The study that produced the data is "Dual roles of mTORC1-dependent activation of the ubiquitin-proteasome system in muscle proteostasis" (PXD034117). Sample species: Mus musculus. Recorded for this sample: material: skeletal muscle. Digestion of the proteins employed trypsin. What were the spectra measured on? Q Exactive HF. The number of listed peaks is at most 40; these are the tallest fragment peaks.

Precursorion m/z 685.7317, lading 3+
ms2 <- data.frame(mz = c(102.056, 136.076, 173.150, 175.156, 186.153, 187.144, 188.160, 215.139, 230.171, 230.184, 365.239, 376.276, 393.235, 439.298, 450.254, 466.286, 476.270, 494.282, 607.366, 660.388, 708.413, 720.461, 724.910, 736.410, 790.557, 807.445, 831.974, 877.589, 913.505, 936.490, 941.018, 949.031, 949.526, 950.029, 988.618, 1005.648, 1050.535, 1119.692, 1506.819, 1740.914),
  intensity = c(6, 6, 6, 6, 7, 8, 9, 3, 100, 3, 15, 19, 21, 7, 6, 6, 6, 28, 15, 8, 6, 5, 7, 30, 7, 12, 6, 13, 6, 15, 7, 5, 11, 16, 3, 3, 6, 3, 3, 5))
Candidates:
#1 (tmt)-YTIEAENQSGK(tmt)K(tmt) (almost certain, 99%)
Elemental formula: C82[13C]12H154N19[15N]3O28
Mass error: +5.6 ppm
Explained intensity: 79%
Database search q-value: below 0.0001
From protein: Titin (Ttn, A2ASS6)
Location: 31304-31315
Protein's organism: Mus musculus
Order not fixed by the main ion series: G10-K11
Marked peaks:
  376.28 y_1 +K(tmt)
  790.56 y_3 +GK(tmt)
  877.59 y_4 +S
  439.30 y_4^2
  1005.65 y_5 +Q
  1119.69 y_6 +N
  660.39 y_8^2 +AE
  724.91 y_9^2 +E
  831.97 y_11^2 +TI
  393.24 b_1 +(tmt)-Y
  494.28 b_2 +T
  607.37 b_3 +I
  736.41 b_4 +E
  807.45 b_5 +A
  936.49 b_6 +E
  1050.54 b_7 +N
  988.62 y_5-NH3
  476.27 b_2-H2O
  365.24 a_1
  466.29 a_2
  708.41 a_4
  187.14 internal TI-CO
  215.14 internal TI
  102.06 E immonium
  136.08 Y immonium
  230.17 whole tag